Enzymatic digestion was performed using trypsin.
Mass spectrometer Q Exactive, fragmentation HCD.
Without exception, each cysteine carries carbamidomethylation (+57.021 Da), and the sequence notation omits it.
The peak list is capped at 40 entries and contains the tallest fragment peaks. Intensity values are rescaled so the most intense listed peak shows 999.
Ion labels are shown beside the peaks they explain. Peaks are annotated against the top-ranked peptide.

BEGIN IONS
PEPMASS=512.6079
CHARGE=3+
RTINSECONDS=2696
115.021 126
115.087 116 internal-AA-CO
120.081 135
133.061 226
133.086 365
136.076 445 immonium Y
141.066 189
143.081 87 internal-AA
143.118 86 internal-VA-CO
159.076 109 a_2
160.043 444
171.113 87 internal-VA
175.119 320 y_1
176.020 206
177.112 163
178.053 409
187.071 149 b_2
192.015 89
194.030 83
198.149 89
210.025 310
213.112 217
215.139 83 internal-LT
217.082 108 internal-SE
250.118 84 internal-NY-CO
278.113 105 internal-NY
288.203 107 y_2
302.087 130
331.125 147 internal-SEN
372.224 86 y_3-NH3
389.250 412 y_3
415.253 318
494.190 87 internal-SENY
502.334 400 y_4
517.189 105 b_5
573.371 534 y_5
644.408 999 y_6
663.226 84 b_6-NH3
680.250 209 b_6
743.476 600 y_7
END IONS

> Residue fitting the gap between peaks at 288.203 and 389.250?
The two peaks differ by 101.047; this matches threonine (T), residue mass 101.048.

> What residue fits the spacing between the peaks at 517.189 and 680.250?
Subtraction gives 163.061, which matches the residue mass of tyrosine (Y) (163.063).

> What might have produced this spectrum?
ADSENYLVAALTIR
Certainty: 99%
Could also be: none